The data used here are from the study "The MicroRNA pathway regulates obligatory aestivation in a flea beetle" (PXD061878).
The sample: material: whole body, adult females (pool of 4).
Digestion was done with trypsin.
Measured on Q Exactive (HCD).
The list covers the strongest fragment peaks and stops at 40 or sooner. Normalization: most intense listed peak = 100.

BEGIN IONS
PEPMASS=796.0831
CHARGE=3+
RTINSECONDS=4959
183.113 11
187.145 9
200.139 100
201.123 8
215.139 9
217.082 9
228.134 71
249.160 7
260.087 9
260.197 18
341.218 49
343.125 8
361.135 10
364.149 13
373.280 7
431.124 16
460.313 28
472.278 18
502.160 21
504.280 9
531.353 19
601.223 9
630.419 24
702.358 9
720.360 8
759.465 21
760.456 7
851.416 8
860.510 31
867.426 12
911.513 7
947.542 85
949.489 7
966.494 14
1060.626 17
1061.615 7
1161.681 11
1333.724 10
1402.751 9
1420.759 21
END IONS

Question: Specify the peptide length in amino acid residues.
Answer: Residue count: 22.

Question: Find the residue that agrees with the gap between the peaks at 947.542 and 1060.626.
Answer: Gap of 113.084 observed, consistent with residue mass 113.084 for leucine or isoleucine (L/I).

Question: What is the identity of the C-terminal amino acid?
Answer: Lysine, written K.

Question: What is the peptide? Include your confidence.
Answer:
#1 NILYSEFVSGDTLSTEVASIIK (firm, 99%)

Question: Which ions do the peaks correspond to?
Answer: a2 = 200.139; y9 = 947.542; b2 = 228.134; b3 = 341.218; y8 = 860.510; y4 = 460.313; y6 = 630.419; y14 = 1420.759; y7 = 759.465; y5 = 531.353; y2 = 260.197; y10 = 1060.626; b8 = 966.494; internal SEF = 364.149; b7 = 867.426; internal LS-H2O = 183.113; y11 = 1161.681; y13 = 1333.724; internal SGDT = 361.135; internal TL = 215.139; internal SE = 217.082; y3 2+ = 187.145; y14-H2O = 1402.751; internal SGD = 260.087; b4 = 504.280; b6 = 720.360; internal LS = 201.123; y3 = 373.280

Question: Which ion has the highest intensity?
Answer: The peak at m/z 200.139 comes from a2, that is, the first 2 residues (NI), charge 1+, minus CO.

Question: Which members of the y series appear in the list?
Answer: y2, y3, y4, y5, y6, y7, y8, y9, y10, y11, y13 and y14.